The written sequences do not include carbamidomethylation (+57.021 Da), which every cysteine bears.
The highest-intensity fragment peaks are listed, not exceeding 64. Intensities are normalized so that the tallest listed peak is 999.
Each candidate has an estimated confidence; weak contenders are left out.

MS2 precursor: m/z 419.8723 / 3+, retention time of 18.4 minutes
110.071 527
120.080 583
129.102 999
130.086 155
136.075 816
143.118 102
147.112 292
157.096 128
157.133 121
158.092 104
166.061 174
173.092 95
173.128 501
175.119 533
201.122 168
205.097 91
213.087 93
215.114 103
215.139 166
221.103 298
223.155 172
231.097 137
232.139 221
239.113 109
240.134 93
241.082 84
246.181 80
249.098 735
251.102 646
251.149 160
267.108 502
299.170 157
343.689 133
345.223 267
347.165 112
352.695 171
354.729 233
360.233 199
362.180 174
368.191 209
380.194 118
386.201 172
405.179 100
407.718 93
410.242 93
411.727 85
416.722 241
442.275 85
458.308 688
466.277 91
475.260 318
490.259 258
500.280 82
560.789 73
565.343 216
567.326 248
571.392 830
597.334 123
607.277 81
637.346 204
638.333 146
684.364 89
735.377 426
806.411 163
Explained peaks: imm(Y) = 136.075, a2 = 251.102, imm(F) = 120.080, y1 = 175.119, imm(H) = 110.071, y8++ = 490.259, y4 = 567.326, y7++ = 416.722, y5++ = 352.695, y5-H2O++ = 343.689, y1-NH3 = 158.092, y7-H2O++ = 407.718, y3 = 466.277
Match: DYFGAHTYKR
Assignment confidence: firm
Calculated monoisotopic mass: 1256.5938 Da
Mass error: +1.0 ppm
Matched intensity: 28%
Backbone bonds with an ion: 6 of 9
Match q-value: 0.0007
Order not shown by the fragments: D1-Y2, G4-A5, Y8-K9

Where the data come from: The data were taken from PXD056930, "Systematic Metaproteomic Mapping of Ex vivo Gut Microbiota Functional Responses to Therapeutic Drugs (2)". The sample: organism: human gut metagenome; material: feces (ex vivo cultured gut microbiota). Proteolysis: trypsin. For these measurements the instrument was Orbitrap Exploris 480 and fragmentation was done by HCD.